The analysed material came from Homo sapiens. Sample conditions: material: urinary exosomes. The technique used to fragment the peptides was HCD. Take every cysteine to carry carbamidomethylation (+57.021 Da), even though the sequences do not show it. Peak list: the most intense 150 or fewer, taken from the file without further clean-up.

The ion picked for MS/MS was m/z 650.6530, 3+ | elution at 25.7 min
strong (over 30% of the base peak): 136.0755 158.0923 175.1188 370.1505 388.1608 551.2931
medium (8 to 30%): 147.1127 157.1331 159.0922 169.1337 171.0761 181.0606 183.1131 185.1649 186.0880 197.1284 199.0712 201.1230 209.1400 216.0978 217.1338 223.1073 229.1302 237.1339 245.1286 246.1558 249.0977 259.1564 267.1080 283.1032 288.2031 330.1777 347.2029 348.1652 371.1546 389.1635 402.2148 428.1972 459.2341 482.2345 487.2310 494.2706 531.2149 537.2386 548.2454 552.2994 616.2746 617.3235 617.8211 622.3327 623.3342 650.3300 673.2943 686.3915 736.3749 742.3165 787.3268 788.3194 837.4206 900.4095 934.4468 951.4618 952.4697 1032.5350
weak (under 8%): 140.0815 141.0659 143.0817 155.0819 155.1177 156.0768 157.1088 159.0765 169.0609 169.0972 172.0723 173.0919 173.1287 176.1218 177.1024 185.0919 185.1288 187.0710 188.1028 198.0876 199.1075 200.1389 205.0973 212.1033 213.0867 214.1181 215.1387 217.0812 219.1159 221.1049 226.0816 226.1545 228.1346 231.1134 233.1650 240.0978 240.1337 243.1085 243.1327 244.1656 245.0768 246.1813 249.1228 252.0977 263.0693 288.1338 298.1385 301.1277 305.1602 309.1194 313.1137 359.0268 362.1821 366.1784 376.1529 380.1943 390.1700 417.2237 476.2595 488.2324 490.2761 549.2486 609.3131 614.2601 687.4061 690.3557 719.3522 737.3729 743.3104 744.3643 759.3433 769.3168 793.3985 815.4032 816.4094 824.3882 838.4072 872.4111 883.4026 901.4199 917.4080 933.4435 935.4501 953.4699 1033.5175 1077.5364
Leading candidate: SYHVEGNLVNTNAGFTAR
Match probability: 0.99
Close rivals: none close
Elemental formula: C84H128N26O28
Mass error: -1.0 ppm
Backbone bonds with an ion: 13 of 17
Organism: Homo sapiens
Neutral mass: 1948.937 Da
Ion assignments: [(175.12, "y1"), (246.16, "y2"), (347.20, "y3"), (494.27, "y4"), (551.29, "y5"), (622.33, "y6"), (736.37, "y7"), (837.42, "y8"), (951.46, "y9"), (388.16, "b3"), (487.23, "b4"), (616.27, "b5"), (673.29, "b6"), (157.11, "y1-H2O"), (158.09, "y1-NH3"), (229.13, "y2-NH3"), (330.18, "y3-NH3"), (476.26, "y4-H2O"), (719.35, "y7-NH3"), (933.44, "y9-H2O"), (934.45, "y9-NH3"), (370.15, "b3-H2O"), (769.32, "b7-H2O"), (883.40, "b8-NH3"), (223.11, "a2"), (459.23, "a4"), (155.08, "int(TA-H2O)"), (159.08, "int(EG-CO)"), (169.06, "int(EG-H2O)"), (172.07, "int(GN)"), (173.09, "int(TA)"), (177.10, "int(GF-CO)"), (186.09, "int(NA)"), (187.07, "int(EG)"), (188.10, "int(NT-CO)"), (198.09, "int(NT-H2O)"), (200.14, "int(NL-CO)"), (205.10, "int(GF)"), (209.14, "int(HV-CO)"), (214.12, "int(VN)"), (216.10, "int(NT)"), (228.13, "int(NL)"), (231.11, "int(FT-H2O)"), (237.13, "int(HV)"), (243.11, "int(NAG)"), (249.12, "int(FT)"), (301.13, "int(YH)"), (348.17, "int(HVE-H2O)"), (366.18, "int(HVE)"), (136.08, "Imm-Y"), (176.12, "y1+i"), (371.15, "b3-H2O+i"), (389.16, "b3+i"), (390.17, "b3+2i"), (488.23, "b4+i"), (552.30, "y5+i"), (623.33, "y6+i"), (737.37, "y7+i"), (935.45, "y9-NH3+i"), (952.47, "y9+i"), (953.47, "y9+2i")]